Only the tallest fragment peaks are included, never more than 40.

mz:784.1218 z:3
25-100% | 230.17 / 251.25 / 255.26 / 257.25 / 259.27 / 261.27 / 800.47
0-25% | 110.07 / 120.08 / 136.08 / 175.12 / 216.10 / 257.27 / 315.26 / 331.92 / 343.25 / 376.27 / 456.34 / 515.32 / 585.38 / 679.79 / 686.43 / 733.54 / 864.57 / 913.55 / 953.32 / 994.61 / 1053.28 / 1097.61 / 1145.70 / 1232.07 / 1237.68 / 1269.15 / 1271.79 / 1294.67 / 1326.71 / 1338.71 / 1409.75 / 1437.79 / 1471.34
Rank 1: (tmt)-LLETNLVTEDEMK(tmt)K(tmt) [99%]
Mods: a TMT 6/10/11-plex tag on the N-terminus, a TMT 6/10/11-plex tag on K13 and a TMT 6/10/11-plex tag on K14; Molecular formula: C95[13C]12H183N20[15N]3O32S; Theoretical neutral mass: 2349.3434 Da; Cleavages seen: 11 of 13; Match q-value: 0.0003; Stretches of unproven order: E9-E11
Fragment matches: 376.27 is y(1), 733.54 is y(2), 864.57 is y(3), 1237.68 is y(6), 1338.71 is y(7), 1437.79 is y(8), 343.25 is b(1), 456.34 is b(2), 585.38 is b(3), 686.43 is b(4), 800.47 is b(5), 913.55 is b(6), 994.61 is b(7)-H2O, 315.26 is a(1), 230.17 is intact tag

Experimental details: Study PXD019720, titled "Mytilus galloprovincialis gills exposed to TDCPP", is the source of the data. Organism: Mytilus galloprovincialis. Recorded for this sample: run type: fraction series; material: gills; mixed conditions: control, solvent control (acetone) and TDCPP 10 µg/L at 7 and 28 days; extract: high pH reversed-phase peptide fraction; fraction: fraction 4. The proteins had been digested by trypsin. For these measurements the instrument was LTQ Orbitrap Elite.